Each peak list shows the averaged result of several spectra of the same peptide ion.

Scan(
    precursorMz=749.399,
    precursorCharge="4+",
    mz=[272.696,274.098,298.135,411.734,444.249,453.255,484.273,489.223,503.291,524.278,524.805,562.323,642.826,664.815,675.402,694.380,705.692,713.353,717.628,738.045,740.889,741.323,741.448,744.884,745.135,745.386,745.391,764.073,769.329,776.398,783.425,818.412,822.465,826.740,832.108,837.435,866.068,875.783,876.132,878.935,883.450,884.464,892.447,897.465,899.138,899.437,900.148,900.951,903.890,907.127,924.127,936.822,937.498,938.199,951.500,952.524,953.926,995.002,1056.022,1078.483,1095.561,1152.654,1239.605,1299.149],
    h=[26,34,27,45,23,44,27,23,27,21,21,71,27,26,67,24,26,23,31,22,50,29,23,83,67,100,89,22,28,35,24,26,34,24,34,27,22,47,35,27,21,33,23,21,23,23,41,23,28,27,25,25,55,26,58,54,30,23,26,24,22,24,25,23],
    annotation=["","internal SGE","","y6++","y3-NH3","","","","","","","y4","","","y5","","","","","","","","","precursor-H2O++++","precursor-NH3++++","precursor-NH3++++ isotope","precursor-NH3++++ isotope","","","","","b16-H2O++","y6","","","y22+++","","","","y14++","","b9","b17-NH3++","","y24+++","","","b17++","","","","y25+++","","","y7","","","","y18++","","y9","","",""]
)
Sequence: EGLANGTLKLIGAHYDFVSGEFLTWKK (90%)
Theoretical neutral mass: 2993.5651 Da

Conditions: Sample: Zea mays. Ion dissociation was performed by CID.